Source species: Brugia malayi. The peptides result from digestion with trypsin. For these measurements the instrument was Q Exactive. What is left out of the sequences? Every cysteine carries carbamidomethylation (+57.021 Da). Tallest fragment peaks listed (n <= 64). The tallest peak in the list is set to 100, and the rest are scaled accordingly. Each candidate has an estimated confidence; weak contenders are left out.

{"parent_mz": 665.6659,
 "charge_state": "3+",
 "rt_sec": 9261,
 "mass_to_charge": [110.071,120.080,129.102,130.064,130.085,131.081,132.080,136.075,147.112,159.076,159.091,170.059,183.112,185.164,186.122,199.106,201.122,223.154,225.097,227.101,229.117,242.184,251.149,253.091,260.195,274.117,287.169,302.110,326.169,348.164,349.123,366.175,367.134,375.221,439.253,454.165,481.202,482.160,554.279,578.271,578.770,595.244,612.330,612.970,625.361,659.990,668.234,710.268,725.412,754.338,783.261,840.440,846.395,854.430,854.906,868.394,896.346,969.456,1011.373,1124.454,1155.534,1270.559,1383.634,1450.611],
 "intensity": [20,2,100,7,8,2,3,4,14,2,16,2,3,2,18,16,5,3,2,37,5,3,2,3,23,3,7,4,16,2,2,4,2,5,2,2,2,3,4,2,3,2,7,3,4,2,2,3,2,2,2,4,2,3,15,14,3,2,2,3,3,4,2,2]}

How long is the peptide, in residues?
It has 17 residues.

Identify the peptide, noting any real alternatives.
TGKPEVIDWDNDHIDLK, very high, 99%

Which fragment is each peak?
147.112 (y(1)), 260.195 (y(2)), 375.221 (y(3)), 625.361 (y(5)), 854.430 (y(7)), 969.456 (y(8)), 1155.534 (y(9)), 578.271 (y(9)(2+)), 1270.559 (y(10)), 1383.634 (y(11)), 854.906 (y(14)(2+)), 612.970 (y(15)(3+)), 159.076 (b(2)), 287.169 (b(3)), 612.330 (b(6)), 725.412 (b(7)), 840.440 (b(8)), 754.338 (b(13)(2+)), 868.394 (b(15)(2+)), 129.102 (y(1)-H2O), 130.085 (y(1)-NH3), 242.184 (y(2)-H2O), 846.395 (y(14)-NH3(2+)), 131.081 (a(2)), 659.990 (precursor-NH3(3+)), 326.169 (PEV internal), 366.175 (DHI internal), 367.134 (NDH internal), 439.253 (PEVI internal), 481.202 (DHID internal), 482.160 (DNDH internal), 554.279 (PEVID internal), 110.071 (imm(H)), 159.091 (imm(W)), 578.770 (y(9)(2+) isotope)